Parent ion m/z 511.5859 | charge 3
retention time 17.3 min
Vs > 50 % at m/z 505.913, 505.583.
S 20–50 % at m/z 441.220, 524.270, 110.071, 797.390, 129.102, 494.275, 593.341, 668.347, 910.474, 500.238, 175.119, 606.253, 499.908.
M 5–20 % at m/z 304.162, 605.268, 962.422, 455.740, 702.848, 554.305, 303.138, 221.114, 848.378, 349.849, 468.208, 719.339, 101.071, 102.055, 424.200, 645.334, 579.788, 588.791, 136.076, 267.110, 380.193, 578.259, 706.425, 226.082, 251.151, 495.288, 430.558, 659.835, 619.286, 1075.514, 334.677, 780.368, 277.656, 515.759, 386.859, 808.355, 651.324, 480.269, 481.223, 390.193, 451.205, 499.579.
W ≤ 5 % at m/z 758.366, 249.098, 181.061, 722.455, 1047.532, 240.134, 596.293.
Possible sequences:
1. QDLEHLENLHER [firm, 99%]
Precursor error: -1.3 ppm
Intensity explained: 73%
Backbone bonds with an ion: 11 of 11
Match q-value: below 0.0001
Species: Akkermansia muciniphila
Peaks accounted for:
101.07: a1
102.06: immonium E
110.07: immonium H
175.12: y1
221.11: y3 2+
226.08: b2-H2O
249.10: int EH-H2O
251.15: int HL
267.11: int EH
277.66: y4 2+
303.14: b5-H2O 2+
304.16: y2
334.68: y5 2+
380.19: int LEH
390.19: y6-H2O 2+
430.56: y10 3+
441.22: y3
455.74: y7 2+
468.21: b4-H2O
481.22: b8-H2O 2+
505.58: precursor-H2O 3+
505.91: precursor-NH3 3+
515.76: y8-NH3 2+
524.27: y8 2+
554.31: y4
579.79: y9-H2O 2+
588.79: y9 2+
605.27: b5-H2O
606.25: b5-NH3
645.33: y10 2+
651.32: y5-NH3
668.35: y5
702.85: y11 2+
719.34: b6-NH3
780.37: y6-NH3
797.39: y6
848.38: b7-NH3
910.47: y7
962.42: b8-NH3
1047.53: y8
1075.51: b9-NH3

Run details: Origin (species): Akkermansia muciniphila ATCC BAA-835. Recorded for this sample: strain: MucT (ATCC BAA-835); material: cells; medium: basal medium; treatment: vehicle control; time: 21 h. Proteins were cut into peptides with trypsin. These are HCD spectra acquired on Orbitrap Exploris 480.